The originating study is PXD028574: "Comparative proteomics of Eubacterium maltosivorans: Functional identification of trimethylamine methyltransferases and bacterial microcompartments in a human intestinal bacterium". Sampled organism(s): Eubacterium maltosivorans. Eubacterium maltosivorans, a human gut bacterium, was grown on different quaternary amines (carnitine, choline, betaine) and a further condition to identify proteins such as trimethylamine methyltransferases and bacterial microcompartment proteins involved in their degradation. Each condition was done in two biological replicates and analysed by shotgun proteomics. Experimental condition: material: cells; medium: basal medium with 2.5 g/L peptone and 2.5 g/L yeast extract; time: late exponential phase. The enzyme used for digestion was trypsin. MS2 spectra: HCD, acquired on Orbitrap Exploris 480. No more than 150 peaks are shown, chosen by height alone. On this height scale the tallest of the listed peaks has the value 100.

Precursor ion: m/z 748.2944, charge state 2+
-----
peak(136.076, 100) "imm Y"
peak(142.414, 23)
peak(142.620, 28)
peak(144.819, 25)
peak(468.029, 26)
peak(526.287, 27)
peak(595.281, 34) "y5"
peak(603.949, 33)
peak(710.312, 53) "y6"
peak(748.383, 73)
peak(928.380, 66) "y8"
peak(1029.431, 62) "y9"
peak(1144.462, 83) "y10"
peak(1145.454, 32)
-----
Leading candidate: MGYDTSMDGEAYR
ID confidence: 90%
Alternative assignments: none close
Molecular formula: C61H90N16O24S2; Theoretical neutral mass: 1494.5755 Da; Cleavages seen: 5 of 12; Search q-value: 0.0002; Protein: Vitamin B12-dependent ribonucleotide reductase (CPZ25_002855, A0A4P9C4M6); Protein positions: 289-301; Organism: Eubacterium maltosivorans; Measured neutral mass: 1494.574 Da; Residues the ladder does not order: M1-Y3, S6-M7, G9-R13